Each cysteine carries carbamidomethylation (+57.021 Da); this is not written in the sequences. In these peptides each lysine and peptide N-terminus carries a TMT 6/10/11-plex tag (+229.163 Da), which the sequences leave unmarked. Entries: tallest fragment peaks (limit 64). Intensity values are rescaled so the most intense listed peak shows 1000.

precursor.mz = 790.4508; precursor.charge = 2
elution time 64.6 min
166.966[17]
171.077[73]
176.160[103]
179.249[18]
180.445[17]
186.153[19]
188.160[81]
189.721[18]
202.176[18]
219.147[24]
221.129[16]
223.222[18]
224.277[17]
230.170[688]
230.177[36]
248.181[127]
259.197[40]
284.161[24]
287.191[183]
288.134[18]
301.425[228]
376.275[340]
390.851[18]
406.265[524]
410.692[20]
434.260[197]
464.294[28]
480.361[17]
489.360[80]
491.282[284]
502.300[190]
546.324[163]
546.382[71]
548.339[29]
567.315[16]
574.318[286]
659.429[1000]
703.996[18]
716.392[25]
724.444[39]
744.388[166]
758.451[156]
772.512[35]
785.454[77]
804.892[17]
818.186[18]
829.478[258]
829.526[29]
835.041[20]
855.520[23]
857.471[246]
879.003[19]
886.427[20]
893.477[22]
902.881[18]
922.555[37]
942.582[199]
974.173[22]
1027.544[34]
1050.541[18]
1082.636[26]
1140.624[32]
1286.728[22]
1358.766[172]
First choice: GFGM[+15.9949]P[+15.9949]GLP[+15.9949]GLK - fairly confident, 90%
Molecular formula: C66[13C]8H120N14[15N]2O19S | Theoretical neutral mass: 1578.8845 Da | Precursor error: +1.6 ppm | Explained intensity: 69% | Cleavages seen: 10 of 10 | Source protein: Collagen alpha-1(VIII) chain (Col8a1, Q00780) | Organism: Mus musculus | Residues the ladder does not order: none
Ion assignments: 171.077: int. P[+15.9949]G | 230.170: intact tag | 259.197: a1 | 284.161: int. P[+15.9949]GL | 287.191: b1 | 376.275: y1 | 406.265: a2 | 434.260: b2 | 489.360: y2 | 491.282: b3 | 546.382: y3 | 567.315: int. P[+15.9949]GLP[+15.9949]GL | 574.318: b4-CH4SO | 659.429: y4 | 744.388: b6-CH4SO | 758.451: precursor-CH4SO^2 | 772.512: y5 | 829.526: y6 | 857.471: b7-CH4SO | 942.582: y7 | 1027.544: b9-CH4SO | 1082.636: y9-CH4SO | 1140.624: b10-CH4SO

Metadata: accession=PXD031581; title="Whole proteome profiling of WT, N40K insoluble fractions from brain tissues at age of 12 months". The biological material was derived from Mus musculus. Hippocampus extracted with RIPA; insoluble pellet in 8 M urea/2% SDS, in-gel digestion, TMT labeling, basic pH RP-HPLC into 80 fractions, 2.5 h C18 nanoLC gradient, Q Exactive HF data-dependent MS/MS. Sample details: run type: fraction series; material: hippocampus; time: 12 months of age; extract: RIPA-insoluble fraction (8 M urea, 2% SDS); tmt mix: wild type and N40K transgenic; fraction: 25. Enzyme used for proteolysis: trypsin. The fragmentation method was HCD, and the measurements were made on Q Exactive HF.